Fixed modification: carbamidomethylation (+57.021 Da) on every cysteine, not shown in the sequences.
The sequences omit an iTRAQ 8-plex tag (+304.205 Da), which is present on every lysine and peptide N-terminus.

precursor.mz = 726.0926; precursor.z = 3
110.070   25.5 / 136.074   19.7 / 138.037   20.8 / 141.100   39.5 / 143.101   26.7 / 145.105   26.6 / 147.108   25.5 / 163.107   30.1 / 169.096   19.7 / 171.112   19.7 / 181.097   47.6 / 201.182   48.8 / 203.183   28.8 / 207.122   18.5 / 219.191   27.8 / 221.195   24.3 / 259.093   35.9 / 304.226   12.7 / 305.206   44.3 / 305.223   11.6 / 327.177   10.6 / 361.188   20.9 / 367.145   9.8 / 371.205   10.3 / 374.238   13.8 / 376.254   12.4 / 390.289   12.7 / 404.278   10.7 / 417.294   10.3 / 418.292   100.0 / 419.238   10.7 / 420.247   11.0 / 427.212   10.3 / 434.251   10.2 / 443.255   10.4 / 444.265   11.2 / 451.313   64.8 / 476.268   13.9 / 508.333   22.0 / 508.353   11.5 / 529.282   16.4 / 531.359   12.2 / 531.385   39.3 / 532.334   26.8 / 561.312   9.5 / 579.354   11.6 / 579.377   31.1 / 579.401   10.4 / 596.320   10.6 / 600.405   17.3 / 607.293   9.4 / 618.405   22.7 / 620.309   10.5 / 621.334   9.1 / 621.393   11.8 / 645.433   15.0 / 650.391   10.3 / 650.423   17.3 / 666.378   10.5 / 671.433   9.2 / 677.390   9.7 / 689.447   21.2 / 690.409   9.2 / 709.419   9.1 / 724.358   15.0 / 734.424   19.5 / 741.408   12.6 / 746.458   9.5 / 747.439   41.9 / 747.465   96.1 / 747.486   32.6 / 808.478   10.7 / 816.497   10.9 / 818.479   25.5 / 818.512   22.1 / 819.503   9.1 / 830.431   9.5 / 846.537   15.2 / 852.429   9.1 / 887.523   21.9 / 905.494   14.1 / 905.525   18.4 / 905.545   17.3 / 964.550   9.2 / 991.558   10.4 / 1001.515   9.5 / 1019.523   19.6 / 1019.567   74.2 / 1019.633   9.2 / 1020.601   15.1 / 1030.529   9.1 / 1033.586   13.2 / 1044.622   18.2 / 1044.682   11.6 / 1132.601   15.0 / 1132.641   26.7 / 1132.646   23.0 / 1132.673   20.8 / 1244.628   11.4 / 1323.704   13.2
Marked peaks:
y1 451.313
y2 508.333
y3 579.377
y4 650.423
y5 747.465
y5²⁺ 374.238
y6 846.537
y8 1044.622
y9²⁺ 579.354
b1 418.292
b2 531.385
b3 618.405
b4 689.447
b5 818.479
b6 905.525
b7 1019.567
b8 1132.646
b3-H2O 600.405
b4-H2O 671.433
b6-H2O 887.523
Leading candidate: ILSAESNLPTVPAAGK [confident, 99%]
Calculated monoisotopic mass: 2175.2724 Da
Mass error: -7.6 ppm
Share of listed intensity explained: 33%
Bond coverage: 14 of 15
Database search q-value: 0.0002
Stretches of unproven order: P9-T10

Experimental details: The sample is from Arachis hypogaea. Sample details: run type: fraction series; material: shell; extract: high-pH reversed-phase peptide fraction; itraq channels: mixed treatment conditions. The sample was digested using trypsin. Spectra from TripleTOF 5600.